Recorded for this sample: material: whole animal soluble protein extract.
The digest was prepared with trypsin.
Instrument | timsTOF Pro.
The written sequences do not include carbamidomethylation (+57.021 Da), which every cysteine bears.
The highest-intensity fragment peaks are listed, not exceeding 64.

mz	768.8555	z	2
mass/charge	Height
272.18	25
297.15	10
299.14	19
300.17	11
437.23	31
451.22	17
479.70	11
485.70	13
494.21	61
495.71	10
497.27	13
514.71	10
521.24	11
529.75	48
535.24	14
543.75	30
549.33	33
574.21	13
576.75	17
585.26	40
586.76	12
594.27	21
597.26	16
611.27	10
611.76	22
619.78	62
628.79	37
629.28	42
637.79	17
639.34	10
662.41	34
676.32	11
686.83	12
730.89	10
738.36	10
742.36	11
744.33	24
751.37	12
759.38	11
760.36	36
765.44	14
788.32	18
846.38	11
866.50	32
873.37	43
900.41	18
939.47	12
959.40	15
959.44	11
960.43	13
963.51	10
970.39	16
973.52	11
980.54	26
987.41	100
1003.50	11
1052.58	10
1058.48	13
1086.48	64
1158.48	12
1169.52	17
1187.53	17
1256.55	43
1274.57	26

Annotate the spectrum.
451.22 = y4, 300.17 = b2 +WI, 437.23 = b3 +H, 597.26 = b4 +C, 744.33 = b5 +F, 873.37 = b6 +E, 987.41 = b7 +N, 494.21 = b7++, 1086.48 = b8 +V, 543.75 = b8++, 1187.53 = b9 +T, 594.27 = b9++, 1274.57 = b10 +S, 637.79 = b10++, 970.39 = b7-NH3, 485.70 = b7-NH3++, 535.24 = b8-NH3++, 1169.52 = b9-H2O, 585.26 = b9-H2O++, 1256.55 = b10-H2O, 628.79 = b10-H2O++, 629.28 = b10-NH3++, 272.18 = a2, 574.21 = int HCFE

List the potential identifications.
* WIHCFENVTSIM: 99%

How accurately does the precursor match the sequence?
A theoretical m/z of 768.8523 puts the error at +4.1 ppm.

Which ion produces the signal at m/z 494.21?
What appears at m/z 494.21 is b7++, namely the first 7 residues (WIHCFEN), charge 2+.

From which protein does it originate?
Guanine nucleotide-binding protein subunit alpha (EDS130_LOCUS18859, A0A814MGU5, Adineta ricciae), residues 211 to 222; number of other genes with the same peptide: 8.

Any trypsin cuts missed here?
No.